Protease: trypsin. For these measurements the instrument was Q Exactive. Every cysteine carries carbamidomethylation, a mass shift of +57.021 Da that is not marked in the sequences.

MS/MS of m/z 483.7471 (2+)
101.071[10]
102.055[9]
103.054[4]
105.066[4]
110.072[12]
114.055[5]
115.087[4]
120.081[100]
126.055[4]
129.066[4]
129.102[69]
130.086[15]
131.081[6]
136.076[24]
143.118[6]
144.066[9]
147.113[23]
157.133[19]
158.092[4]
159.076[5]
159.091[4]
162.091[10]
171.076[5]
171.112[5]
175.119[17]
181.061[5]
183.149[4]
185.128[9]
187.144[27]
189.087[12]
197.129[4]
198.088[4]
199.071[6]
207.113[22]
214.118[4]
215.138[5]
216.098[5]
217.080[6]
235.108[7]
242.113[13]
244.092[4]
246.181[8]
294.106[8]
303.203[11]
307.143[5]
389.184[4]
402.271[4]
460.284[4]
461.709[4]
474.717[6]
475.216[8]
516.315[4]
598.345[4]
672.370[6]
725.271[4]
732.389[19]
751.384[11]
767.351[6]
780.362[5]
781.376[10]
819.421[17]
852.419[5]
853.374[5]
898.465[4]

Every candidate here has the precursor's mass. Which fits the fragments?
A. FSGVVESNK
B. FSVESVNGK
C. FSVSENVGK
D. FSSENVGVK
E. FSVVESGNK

The answer is D, FSSENVGVK. Ion matches (b and y): 4 for A, 4 for B, 5 for C, 8 for D and 4 for E.

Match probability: 99%
Explained peaks:
120.08	F immonium
129.10	y1-H2O
147.11	y1
207.11	a2
732.39	y7
819.42	y8
130.09	y1-NH3
303.20	y3
102.06	E immonium
246.18	y2
235.11	b2
402.27	y4
516.32	y5